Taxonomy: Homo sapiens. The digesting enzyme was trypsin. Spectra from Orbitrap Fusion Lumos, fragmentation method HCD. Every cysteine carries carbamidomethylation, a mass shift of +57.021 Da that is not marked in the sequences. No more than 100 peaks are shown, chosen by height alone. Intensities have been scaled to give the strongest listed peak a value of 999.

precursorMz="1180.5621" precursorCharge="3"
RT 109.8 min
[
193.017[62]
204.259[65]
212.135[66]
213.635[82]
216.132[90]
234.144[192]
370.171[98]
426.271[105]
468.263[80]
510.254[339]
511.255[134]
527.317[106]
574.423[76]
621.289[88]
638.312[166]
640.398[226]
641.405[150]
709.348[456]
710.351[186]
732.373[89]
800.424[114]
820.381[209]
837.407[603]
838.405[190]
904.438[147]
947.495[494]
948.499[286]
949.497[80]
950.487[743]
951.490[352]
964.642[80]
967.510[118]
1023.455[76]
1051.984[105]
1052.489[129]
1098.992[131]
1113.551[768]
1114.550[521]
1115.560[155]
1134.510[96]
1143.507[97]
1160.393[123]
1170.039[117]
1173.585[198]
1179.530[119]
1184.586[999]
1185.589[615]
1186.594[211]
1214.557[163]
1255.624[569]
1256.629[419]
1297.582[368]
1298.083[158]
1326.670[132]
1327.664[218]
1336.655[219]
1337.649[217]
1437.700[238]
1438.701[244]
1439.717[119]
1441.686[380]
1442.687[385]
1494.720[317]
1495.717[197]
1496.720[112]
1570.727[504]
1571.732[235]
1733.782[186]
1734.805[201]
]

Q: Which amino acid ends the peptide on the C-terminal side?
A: Lysine, K.

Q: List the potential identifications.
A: KSPLTICFPEYTGPNTYEDAAAYIQAQFESK
ID confidence: 0.99
Could also be: none

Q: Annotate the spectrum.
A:
ion	m/z
b4++	213.635
b2	216.132
y2	234.144
internal TGPN	370.171
b4	426.271
y4	510.254
y4 iso1	511.255
b5	527.317
y5-NH3	621.289
y5	638.312
b6	640.398
b6 iso1	641.405
y6	709.348
y6 iso1	710.351
internal PLTICF	732.373
b7	800.424
y7-NH3	820.381
y7	837.407
y7 iso1	838.405
b8	947.495
b8 iso1	948.499
b8 iso2	949.497
y8	950.487
y8 iso1	951.490
y19++	1051.984
y19++ iso1	1052.489
b19-NH3++	1098.992
y9	1113.551
y9 iso1	1114.550
y9 iso2	1115.560
b20-NH3++	1134.510
b10	1173.585
y10	1184.586
y10 iso1	1185.589
y10 iso2	1186.594
y11	1255.624
y11 iso1	1256.629
y12	1326.670
b11	1336.655
b11 iso1	1337.649
b12	1437.700
b12 iso1	1438.701
b12 iso2	1439.717
y13	1441.686
y13 iso1	1442.687
b13	1494.720
b13 iso1	1495.717
b13 iso2	1496.720
y14	1570.727
y14 iso1	1571.732
y15	1733.782

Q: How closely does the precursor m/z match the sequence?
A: The calculated m/z is 1180.5607, so the error is +1.2 ppm.

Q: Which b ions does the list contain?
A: b2, b4, b5, b6, b7, b8, b10, b11, b12 and b13.

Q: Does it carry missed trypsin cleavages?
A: Yes: after K1 (1 in all).

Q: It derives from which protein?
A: Guanine nucleotide-binding protein G(o) subunit alpha (GNAO1, P09471), residues 281 to 311.